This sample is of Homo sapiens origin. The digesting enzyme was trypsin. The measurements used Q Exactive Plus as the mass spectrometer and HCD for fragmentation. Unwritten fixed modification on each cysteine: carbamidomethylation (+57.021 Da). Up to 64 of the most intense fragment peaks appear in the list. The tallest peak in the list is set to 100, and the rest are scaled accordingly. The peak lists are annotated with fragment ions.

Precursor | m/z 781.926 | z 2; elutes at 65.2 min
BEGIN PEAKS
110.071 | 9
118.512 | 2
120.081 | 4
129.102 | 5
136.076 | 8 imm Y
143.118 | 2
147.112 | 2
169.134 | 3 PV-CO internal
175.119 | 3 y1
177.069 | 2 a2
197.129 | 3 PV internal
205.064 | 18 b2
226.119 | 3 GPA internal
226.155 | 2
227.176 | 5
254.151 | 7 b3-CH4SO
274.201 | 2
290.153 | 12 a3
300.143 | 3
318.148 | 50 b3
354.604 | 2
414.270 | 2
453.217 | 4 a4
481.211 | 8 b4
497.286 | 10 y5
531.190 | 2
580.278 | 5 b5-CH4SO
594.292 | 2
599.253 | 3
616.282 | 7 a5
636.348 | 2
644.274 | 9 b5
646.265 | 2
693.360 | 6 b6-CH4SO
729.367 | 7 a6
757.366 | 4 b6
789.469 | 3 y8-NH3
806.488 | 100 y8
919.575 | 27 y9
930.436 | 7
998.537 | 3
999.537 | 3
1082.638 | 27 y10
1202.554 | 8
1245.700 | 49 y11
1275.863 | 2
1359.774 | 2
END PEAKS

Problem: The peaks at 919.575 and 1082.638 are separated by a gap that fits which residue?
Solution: With a residue mass of 163.063, tyrosine (Y) matches the gap of 163.063.

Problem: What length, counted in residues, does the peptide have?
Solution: Residue count: 14.

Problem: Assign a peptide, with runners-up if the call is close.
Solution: M(+15.99)GIYYIPVLGPAPR 99%

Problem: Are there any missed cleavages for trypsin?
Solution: None were missed.